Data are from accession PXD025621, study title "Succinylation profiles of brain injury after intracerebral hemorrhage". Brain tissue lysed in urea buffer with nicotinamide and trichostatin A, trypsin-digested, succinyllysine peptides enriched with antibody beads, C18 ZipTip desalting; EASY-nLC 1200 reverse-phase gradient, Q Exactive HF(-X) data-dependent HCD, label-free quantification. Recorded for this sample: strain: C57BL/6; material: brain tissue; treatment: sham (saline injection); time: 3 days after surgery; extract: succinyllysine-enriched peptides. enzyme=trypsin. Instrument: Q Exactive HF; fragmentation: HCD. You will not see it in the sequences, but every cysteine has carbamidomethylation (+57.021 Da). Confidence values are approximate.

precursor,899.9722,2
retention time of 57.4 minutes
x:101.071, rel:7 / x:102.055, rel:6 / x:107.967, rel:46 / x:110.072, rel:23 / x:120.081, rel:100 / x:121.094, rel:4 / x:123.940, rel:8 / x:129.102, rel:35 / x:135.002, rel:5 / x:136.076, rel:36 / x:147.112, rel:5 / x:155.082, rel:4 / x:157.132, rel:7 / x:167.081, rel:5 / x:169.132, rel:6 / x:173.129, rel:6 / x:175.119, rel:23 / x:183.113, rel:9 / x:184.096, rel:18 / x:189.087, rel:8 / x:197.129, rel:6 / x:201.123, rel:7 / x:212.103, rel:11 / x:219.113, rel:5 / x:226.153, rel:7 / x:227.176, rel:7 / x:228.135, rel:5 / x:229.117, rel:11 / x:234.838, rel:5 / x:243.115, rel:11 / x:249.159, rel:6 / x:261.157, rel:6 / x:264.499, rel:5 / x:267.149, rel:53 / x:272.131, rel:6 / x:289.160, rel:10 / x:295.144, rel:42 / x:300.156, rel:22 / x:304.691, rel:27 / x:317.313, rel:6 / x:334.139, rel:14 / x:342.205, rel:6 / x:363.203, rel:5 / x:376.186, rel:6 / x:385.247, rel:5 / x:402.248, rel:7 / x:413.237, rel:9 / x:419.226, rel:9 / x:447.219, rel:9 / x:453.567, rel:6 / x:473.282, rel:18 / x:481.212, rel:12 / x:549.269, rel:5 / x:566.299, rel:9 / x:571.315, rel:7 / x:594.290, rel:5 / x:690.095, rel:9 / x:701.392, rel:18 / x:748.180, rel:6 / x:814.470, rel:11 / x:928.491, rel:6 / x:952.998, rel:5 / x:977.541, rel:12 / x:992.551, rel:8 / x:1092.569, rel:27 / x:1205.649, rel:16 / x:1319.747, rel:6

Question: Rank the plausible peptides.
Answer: FFADLLDYIK(+100.02)ALNR
P(correct): 0.99

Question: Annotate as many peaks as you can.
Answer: immonium F (120.081), a2 (267.149), b2 (295.144), immonium Y (136.076), y8 (1092.569), y1 (175.119), int K(+100.02)A (300.156), y5 (701.392), y4 (473.282), y9 (1205.649), int FAD (334.139), y7 (977.541), b4 (481.212), int DL (229.117), y6 (814.470), y2 (289.160), a5 (566.299), int IK(+100.02)A (413.237), y3 (402.248), int LL (227.176), int DL-CO (201.123), y2-NH3 (272.131), int LN (228.135), b5 (594.290), int FA (219.113)

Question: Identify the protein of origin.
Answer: Hypoxanthine-guanine phosphoribosyltransferase (Hprt1, P00493), residues 74 to 87.

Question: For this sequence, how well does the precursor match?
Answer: The computed m/z is 899.9723; the error is therefore -0.2 ppm.

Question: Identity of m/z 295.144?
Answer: At m/z 295.144: b2, corresponding to the first 2 residues (FF), charge 1+.

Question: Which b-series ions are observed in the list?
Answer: b2, b4 and b5.